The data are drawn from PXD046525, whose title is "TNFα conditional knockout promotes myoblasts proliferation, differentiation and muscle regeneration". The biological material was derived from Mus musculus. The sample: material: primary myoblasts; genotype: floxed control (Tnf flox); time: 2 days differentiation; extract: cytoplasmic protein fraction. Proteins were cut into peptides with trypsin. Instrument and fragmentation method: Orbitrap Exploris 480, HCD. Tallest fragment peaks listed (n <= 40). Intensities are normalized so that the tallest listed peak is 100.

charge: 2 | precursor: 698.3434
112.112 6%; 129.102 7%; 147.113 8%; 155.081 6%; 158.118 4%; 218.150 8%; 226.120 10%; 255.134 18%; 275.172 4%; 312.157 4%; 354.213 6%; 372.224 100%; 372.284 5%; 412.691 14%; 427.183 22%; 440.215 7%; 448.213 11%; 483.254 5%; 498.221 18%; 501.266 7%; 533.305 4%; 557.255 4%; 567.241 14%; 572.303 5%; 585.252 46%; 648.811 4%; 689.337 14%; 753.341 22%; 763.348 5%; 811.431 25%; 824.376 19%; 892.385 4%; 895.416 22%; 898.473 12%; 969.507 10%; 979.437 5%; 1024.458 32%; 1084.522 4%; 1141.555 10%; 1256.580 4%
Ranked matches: {"QEVPTGDPAEPGAK": "fair"}
Measured neutral mass: 1394.672 Da
Assignments:
112.112 6% <?>; 129.102 7% <y1-H2O>; 147.113 8% <y1>; 155.081 6% <int(PG)>; 158.118 4% <?>; 218.150 8% <y2>; 226.120 10% <int(PGA)>; 255.134 18% <?>; 275.172 4% <y3>; 312.157 4% <?>; 354.213 6% <y4-H2O>; 372.224 100% <y4>; 372.284 5% <?>; 412.691 14% <y9-NH3^2>; 427.183 22% <?>; 440.215 7% <?>; 448.213 11% <?>; 483.254 5% <y5-H2O>; 498.221 18% <?>; 501.266 7% <y5>; 533.305 4% <?>; 557.255 4% <?>; 567.241 14% <?>; 572.303 5% <y6>; 585.252 46% <?>; 648.811 4% <?>; 689.337 14% <precursor-H2O^2>; 753.341 22% <?>; 763.348 5% <?>; 811.431 25% <?>; 824.376 19% <b8>; 892.385 4% <?>; 895.416 22% <b9>; 898.473 12% <?>; 969.507 10% <?>; 979.437 5% <?>; 1024.458 32% <b10>; 1084.522 4% <?>; 1141.555 10% <?>; 1256.580 4% <?>